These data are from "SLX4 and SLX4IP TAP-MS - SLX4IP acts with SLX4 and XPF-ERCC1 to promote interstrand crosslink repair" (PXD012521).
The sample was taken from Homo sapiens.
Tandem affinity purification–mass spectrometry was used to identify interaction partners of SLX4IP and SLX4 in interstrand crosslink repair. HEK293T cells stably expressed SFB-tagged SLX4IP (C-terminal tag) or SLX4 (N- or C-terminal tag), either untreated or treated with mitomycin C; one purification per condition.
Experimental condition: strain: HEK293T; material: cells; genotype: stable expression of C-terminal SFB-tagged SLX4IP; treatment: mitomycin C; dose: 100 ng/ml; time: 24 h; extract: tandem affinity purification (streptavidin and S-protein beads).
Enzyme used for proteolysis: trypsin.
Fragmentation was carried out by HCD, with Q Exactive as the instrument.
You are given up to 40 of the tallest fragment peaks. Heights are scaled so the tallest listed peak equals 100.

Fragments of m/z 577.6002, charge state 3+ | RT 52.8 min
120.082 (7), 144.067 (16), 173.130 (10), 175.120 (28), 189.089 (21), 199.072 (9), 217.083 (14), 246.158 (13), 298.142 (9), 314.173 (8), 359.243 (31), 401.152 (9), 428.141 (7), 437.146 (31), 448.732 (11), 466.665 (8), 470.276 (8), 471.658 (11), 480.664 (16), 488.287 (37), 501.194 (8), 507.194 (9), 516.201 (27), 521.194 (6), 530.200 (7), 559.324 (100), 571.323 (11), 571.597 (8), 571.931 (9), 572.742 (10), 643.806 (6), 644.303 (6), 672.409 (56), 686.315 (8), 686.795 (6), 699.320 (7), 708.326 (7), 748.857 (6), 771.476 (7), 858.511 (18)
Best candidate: DTVETSSDSVIAEIAR with a calcium ion in place of two protons (+37.947 Da); the site is not settled, probability 90%
From protein: Protein SLX4IP (SLX4IP, Q5VYV7) | Position in protein: 188-203 | Taxon: Homo sapiens
Fragment matches:
175.120 → y1
189.089 → a2
199.072 → b2-H2O
217.083 → b2
246.158 → y2
298.142 → b3-H2O
314.173 → int. IAE
359.243 → y3
470.276 → y4-H2O
488.287 → y4
559.324 → y5
571.597 → precursor-H2O^3+
571.931 → precursor-NH3^3+
643.806 → y12^2+
644.303 → y12^2+ isotope
672.409 → y6
699.320 → y13-H2O^2+
708.326 → y13^2+
748.857 → y14-H2O^2+
771.476 → y7
858.511 → y8